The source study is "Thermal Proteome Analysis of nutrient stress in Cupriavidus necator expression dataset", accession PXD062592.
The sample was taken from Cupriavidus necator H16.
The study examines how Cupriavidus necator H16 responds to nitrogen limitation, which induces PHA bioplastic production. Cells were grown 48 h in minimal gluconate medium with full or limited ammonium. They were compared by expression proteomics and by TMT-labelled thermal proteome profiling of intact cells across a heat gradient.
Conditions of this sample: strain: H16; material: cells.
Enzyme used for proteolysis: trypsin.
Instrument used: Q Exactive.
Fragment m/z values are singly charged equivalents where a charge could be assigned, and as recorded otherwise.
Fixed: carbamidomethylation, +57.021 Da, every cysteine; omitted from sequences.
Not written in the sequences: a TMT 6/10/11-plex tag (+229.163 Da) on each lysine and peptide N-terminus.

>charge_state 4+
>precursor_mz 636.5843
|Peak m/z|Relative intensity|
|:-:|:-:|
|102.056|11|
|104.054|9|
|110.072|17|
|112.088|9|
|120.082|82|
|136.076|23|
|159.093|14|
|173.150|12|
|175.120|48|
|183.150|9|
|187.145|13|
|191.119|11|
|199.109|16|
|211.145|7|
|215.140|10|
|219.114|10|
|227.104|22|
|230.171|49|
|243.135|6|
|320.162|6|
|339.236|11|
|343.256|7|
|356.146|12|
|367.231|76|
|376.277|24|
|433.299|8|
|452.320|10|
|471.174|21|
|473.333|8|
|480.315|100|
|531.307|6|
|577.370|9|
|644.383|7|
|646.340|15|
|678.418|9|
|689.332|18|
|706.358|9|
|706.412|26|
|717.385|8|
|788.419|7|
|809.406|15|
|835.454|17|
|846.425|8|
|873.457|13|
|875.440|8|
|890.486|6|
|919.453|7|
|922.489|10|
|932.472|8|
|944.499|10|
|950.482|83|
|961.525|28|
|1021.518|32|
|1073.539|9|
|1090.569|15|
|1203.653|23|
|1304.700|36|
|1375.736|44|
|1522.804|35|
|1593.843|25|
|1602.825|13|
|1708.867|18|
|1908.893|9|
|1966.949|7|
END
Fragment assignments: 175.120 y1 | 706.358 y5 | 890.486 y7 | 961.525 y8 | 1090.569 y9 | 1203.653 y10 | 1304.700 y11 | 1375.736 y12 | 1522.804 y13 | 1593.843 y14 | 1708.867 y15 | 919.453 y16++ | 1966.949 y17 | 367.231 b1 | 480.315 b2 | 577.370 b3 | 706.412 b4 | 835.454 b5 | 950.482 b6 | 1021.518 b7 | 689.332 y5-NH3 | 873.457 y7-NH3 | 944.499 y8-NH3 | 1073.539 y9-NH3 | 788.419 y14-H2O++ | 846.425 y15-NH3++ | 932.472 b6-H2O | 339.236 a1 | 452.320 a2 | 678.418 a4 | 922.489 a6 | 183.150 internal LP-CO | 187.145 internal TL-CO | 191.119 internal AF-CO | 199.109 internal PE-CO | 211.145 internal LP | 215.140 internal TL | 219.114 internal AF | 227.104 internal PE | 243.135 internal LE | 320.162 internal FAT | 356.146 internal PEE | 471.174 internal PEED | 102.056 imm. E | 110.072 imm. H | 112.088 imm. R-NH3 | 120.082 imm. F | 136.076 imm. Y | 230.171 cleaved tag
Candidate: HLPEEDAFATLEAALPYRDR - confident
Mods: only the fixed ones | Chemical formula: C111[13C]4H176N29[15N]O35 | Calculated mass: 2542.3019 Da | Share of listed intensity explained: 87% | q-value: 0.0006 | Organism: Cupriavidus necator